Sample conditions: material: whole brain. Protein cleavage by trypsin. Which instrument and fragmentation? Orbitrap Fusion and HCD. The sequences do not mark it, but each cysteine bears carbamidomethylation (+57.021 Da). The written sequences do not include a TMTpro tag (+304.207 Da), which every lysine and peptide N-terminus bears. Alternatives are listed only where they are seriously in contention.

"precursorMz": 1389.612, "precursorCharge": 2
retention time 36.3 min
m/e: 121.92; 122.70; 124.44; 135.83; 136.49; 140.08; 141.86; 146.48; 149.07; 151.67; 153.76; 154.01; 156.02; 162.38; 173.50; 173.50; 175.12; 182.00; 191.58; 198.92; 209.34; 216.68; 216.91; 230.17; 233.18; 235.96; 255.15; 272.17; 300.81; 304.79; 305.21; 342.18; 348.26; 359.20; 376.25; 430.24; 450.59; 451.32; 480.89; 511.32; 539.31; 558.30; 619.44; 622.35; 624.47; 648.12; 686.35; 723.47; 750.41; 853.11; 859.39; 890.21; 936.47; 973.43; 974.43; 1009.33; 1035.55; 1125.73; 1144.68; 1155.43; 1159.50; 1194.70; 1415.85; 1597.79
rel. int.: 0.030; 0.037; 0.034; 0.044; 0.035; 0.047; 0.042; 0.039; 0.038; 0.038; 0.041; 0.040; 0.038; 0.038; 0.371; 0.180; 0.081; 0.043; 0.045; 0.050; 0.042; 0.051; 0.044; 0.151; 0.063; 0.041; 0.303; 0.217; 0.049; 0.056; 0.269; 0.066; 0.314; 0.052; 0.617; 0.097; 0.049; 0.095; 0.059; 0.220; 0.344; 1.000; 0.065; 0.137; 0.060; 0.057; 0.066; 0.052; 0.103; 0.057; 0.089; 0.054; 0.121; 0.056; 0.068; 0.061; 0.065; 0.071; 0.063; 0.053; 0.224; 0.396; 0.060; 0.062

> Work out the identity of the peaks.
558.30: y6+
376.25: b1+
539.31: b2+
348.26: a1+
255.15: y2-NH3+
305.21: intact tag
1159.50: y12+
511.32: a2+
272.17: y2+
622.35: b3-CH4SO+
936.47: b6-CH4SO+
750.41: b4-CH4SO+
430.24: y4+
859.39: y9+
175.12: y1+
974.43: y10+ isotope
342.18: y3-NH3+
686.35: b3+
1035.55: b7-CH4SO+
973.43: y10+
359.20: y3+

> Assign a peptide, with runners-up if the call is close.
#1 AYM[Oxidation]QGEVEFEDGENGEDGAASPR, probability 99%

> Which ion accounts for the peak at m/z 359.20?
The signal at m/z 359.20 is annotated y3+: the last 3 residues (SPR), charge 1+.

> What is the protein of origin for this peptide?
Inositol 1,4,5-trisphosphate-gated calcium channel ITPR1 (Itpr1, P29994), residues 2128 to 2150.

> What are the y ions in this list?
y1, y2, y3, y4, y6, y9, y10 and y12.

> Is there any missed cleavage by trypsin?
There are none.